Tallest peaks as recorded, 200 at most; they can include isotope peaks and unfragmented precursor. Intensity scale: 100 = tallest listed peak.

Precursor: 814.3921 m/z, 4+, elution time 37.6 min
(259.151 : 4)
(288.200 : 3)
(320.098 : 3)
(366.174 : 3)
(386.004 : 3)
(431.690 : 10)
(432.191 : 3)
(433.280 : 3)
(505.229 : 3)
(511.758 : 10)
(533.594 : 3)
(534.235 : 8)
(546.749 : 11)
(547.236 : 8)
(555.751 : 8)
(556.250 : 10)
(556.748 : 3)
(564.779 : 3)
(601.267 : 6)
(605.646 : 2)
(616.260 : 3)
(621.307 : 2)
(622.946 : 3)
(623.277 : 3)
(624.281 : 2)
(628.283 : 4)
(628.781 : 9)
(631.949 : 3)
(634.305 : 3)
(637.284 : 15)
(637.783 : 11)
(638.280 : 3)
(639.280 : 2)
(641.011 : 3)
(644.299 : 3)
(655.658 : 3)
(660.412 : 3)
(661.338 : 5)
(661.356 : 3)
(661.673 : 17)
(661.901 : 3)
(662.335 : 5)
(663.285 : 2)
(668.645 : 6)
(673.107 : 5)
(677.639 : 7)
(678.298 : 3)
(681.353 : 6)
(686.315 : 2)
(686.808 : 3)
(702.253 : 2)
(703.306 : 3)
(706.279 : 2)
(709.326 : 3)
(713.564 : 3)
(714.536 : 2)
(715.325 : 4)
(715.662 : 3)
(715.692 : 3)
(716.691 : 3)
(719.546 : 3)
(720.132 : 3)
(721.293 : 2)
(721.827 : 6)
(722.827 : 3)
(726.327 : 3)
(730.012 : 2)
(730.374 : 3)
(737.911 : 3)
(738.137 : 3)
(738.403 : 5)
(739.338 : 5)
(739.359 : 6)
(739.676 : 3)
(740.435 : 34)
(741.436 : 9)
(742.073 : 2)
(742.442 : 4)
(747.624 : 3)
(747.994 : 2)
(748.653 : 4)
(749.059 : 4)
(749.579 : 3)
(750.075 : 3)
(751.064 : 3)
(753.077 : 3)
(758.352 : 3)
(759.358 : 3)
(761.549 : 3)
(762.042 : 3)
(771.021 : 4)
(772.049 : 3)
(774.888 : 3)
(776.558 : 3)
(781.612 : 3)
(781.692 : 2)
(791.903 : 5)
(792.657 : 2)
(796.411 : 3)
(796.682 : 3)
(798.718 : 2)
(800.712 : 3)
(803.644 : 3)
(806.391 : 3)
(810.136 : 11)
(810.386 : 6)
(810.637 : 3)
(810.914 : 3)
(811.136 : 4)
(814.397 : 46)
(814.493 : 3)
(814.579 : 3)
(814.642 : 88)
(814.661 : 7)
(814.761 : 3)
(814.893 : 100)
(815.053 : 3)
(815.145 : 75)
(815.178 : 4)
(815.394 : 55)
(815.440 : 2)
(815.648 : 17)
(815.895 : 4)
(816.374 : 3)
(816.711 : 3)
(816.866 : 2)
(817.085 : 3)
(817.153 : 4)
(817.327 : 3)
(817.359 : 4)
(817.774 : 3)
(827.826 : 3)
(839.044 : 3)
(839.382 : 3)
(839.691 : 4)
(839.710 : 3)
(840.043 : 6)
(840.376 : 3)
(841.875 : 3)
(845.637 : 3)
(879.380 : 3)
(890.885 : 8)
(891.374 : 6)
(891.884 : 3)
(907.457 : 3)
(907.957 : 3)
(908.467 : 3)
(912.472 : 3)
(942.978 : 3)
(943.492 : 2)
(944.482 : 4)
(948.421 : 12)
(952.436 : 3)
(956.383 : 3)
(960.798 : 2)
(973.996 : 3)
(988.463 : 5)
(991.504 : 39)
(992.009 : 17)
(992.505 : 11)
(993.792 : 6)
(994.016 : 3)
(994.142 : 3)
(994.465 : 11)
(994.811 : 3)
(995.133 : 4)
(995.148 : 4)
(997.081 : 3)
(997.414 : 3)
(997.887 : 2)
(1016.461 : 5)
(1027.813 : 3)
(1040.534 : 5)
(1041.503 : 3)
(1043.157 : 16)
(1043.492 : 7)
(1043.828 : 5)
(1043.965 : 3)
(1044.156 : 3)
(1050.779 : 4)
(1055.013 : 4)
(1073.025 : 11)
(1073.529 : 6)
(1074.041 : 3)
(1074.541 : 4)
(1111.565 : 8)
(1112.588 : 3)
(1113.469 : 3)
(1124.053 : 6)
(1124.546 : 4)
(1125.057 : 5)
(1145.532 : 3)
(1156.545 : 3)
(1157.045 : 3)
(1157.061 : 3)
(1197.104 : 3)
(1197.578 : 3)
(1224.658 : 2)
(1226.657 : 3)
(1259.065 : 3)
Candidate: KFTSTC[+57.0215]HFTYPASHDLHLAQGDPNQLLR
Probability: 99%
Close rivals: -
Formula: C144H216N42O43S; Monoisotopic mass: 3253.5727 Da; Precursor mass error: -10.3 ppm; Bond coverage: 16 of 27; Measured neutral mass: 3253.539 Da; Stretches of unproven order: K1-F2, T3-H7, S13-D15, P23-L26, L27-R28
Identified fragments: prec^4+ 2nd isotope = 814.893 | prec^4+ isotope = 814.642 | prec^4+ 3rd isotope = 815.145 | prec^4+ = 814.397 | y18^2+ = 991.504 | y6 = 740.435 | y18^2+ isotope = 992.009 | b10^2+ = 637.284 | y19^2+ = 1073.025 | b10^2+ isotope = 637.783 | b9-H2O^2+ = 546.749 | prec-NH3^4+ = 810.136 | y18^2+ 2nd isotope = 992.505 | b9^2+ isotope = 556.250 | b7^2+ = 431.690 | y9-H2O^2+ = 511.758 | y6 isotope = 741.436 | b10-NH3^2+ = 628.781 | b9^2+ = 555.751 | b15^2+ = 890.885 | y10 = 1111.565 | b9-NH3^2+ = 547.236 | b17^3+ = 677.639 | y26^3+ = 993.792 | prec-NH3^4+ isotope = 810.386 | y19^2+ isotope = 1073.529 | b22^3+ 3rd isotope = 840.043 | y12^2+ = 681.353 | y18^3+ = 661.338 | y9 = 1040.534 | b10-H2O^2+ = 628.283 | y6 2nd isotope = 742.442 | b18^3+ = 715.325 | prec-NH3^4+ 2nd isotope = 810.637 | y8 = 912.472 | y21^2+ = 1197.104 | b8^2+ = 505.229 | b18^3+ isotope = 715.662 | y19^3+ = 715.692 | y16^2+ isotope = 907.957 | y17^2+ = 942.978 | b21^3+ = 800.712 | y16^2+ = 907.457 | b22^3+ isotope = 839.382 | y2 = 288.200 | y13^2+ = 737.911 | b22^3+ = 839.044 | b22^3+ 2nd isotope = 839.710 | b16^3+ = 631.949 | b10^2+ 2nd isotope = 638.280 | y16^2+ 2nd isotope = 908.467 | b7^2+ isotope = 432.191 | b9^2+ 2nd isotope = 556.748 | internal HDL = 366.174 | b20^3+ = 781.692 | y11 = 1224.658

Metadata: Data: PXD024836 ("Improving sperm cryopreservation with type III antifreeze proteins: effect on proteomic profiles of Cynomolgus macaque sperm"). Recorded for this sample: organism: Macaca fascicularis; material: sperm. Proteolytic enzyme: trypsin. Note that the instrument was timsTOF Pro.